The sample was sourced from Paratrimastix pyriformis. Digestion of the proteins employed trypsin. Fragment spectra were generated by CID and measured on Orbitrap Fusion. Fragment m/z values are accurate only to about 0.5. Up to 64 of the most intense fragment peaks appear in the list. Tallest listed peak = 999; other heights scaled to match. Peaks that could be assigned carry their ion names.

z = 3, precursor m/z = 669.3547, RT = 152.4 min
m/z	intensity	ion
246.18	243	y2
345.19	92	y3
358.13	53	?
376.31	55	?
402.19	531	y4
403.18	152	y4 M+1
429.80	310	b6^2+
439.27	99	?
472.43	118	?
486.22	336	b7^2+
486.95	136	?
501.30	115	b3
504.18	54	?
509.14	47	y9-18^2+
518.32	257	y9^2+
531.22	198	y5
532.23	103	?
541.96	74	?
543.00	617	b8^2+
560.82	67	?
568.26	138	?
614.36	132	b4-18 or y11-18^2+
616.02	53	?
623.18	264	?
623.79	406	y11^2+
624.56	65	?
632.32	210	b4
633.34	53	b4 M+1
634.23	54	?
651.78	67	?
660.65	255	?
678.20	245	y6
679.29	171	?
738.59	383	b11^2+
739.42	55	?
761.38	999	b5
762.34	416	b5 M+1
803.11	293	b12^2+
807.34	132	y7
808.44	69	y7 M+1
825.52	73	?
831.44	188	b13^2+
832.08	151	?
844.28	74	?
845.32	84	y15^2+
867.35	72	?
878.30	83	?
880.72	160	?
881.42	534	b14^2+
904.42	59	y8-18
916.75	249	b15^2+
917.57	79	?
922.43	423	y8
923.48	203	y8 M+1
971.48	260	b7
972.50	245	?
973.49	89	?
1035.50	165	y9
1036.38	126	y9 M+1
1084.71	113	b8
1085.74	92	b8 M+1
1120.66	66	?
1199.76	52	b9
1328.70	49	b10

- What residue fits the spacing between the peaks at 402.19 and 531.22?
  Gap of 129.03 observed, consistent with residue mass 129.04 for glutamate (E).

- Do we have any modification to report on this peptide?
  Yes, as follows: a TMT 6/10/11-plex tag on the N-terminus.

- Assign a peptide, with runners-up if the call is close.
  * (tmt)-SALMEPILDEFEGVAR (prob. 99%)